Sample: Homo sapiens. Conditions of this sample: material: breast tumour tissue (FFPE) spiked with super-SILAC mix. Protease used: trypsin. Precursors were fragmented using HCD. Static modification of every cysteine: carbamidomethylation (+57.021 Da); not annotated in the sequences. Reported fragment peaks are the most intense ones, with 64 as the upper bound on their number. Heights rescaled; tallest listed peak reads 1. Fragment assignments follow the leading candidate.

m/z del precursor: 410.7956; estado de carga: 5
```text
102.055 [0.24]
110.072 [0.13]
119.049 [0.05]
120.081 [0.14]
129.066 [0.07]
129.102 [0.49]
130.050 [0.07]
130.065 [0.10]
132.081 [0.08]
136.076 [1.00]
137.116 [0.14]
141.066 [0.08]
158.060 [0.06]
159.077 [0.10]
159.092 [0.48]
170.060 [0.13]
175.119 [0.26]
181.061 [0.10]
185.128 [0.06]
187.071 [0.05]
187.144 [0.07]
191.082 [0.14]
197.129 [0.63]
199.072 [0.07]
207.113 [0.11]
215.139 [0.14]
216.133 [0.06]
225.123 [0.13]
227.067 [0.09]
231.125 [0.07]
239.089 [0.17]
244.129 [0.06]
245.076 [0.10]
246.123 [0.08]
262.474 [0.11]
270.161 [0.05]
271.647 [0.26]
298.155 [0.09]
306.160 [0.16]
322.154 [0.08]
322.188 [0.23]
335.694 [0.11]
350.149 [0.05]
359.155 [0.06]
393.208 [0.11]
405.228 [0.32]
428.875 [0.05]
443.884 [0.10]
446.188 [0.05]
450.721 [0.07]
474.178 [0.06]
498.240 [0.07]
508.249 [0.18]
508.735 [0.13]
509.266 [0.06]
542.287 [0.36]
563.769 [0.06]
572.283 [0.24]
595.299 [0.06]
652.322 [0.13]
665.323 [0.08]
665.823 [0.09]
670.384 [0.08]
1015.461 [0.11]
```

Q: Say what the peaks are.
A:
| m/z | ion |
|---|---|
| 102.06 | a1 |
| 110.07 | immonium H |
| 136.08 | immonium Y |
| 159.08 | internal-DA-CO |
| 159.09 | immonium W |
| 175.12 | y1 |
| 187.07 | internal-DA |
| 215.14 | a2 |
| 216.13 | internal-KD-CO |
| 225.12 | b2-H2O |
| 227.07 | internal-ED-H2O |
| 244.13 | internal-KD |
| 245.08 | internal-ED |
| 262.47 | y6^3 |
| 271.65 | y4^2 |
| 306.16 | y2 |
| 322.15 | internal-YW-CO |
| 335.69 | y5^2 |
| 350.15 | internal-YW |
| 359.16 | internal-KDD |
| 393.21 | y6^2 |
| 405.23 | y3 |
| 443.88 | y10^3 |
| 450.72 | y7^2 |
| 498.24 | y11^3 |
| 542.29 | y4 |
| 563.77 | y9-NH3^2 |
| 572.28 | y9^2 |
| 665.32 | y10^2 |
| 665.82 | y10^2 isotope |
| 670.38 | y5 |
| 1015.46 | y8 |

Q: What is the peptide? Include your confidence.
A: ELEDAYWKDDDKHVMR - secure

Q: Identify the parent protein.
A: Coiled-coil domain-containing protein 124 (CCDC124, Q96CT7), residues 33 to 48.

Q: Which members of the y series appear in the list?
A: y1, y2, y3, y4, y5, y6, y7, y8, y9, y10 and y11.

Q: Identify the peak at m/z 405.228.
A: The ion y3 gives the peak at m/z 405.228; it corresponds to the last 3 residues (VMR), charge 1+.

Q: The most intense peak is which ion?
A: The ion at m/z 136.076 is immonium Y, corresponding to the immonium ion of tyrosine.